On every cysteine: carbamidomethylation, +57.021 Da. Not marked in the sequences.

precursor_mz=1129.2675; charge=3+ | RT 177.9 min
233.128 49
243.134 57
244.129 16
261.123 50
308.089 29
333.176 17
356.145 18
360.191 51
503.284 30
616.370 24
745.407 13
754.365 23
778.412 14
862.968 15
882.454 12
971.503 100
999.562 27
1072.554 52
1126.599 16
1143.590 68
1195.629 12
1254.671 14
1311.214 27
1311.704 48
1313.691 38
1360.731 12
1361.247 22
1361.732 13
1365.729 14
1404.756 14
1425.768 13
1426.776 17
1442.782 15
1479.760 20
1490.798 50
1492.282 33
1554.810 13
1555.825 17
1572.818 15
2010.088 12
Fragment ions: y3 at 333.176; y5 at 503.284; y6 at 616.370; y7 at 745.407; y9 at 971.503; y10 at 1072.554; y11 at 1143.590; y13 at 1313.691; y14 at 1426.776; y15 at 1555.825; y15²⁺ at 778.412; y23²⁺ at 1254.671; y24²⁺ at 1311.214; y25²⁺ at 1360.731; y27²⁺ at 1490.798; b2 at 243.134; b11 at 1404.756; int YP-CO at 233.128; int DK at 244.129; int YP at 261.123; int PEE at 356.145; int PYV at 360.191; y24²⁺ 13C at 1311.704
Likeliest peptide: EIYPYVIQELRPTLDELGIATPEELGIDKA
Conf.: very high, 99%
Chemical formula: C154H245N35O50; Mass error: +3.0 ppm; Cleavages seen: 16 of 29; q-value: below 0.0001; Source protein: Cytochrome c oxidase subunit 5A, mitochondrial (cox5aa, Q4VBU7); Residues: 112-141; Neutral mass: 3384.781 Da

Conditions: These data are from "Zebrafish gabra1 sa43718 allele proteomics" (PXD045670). The sample material stems from Danio rerio. Conditions of this sample: material: whole brain homogenate. Proteins were subjected to digestion with trypsin. Spectra were acquired on Q Exactive.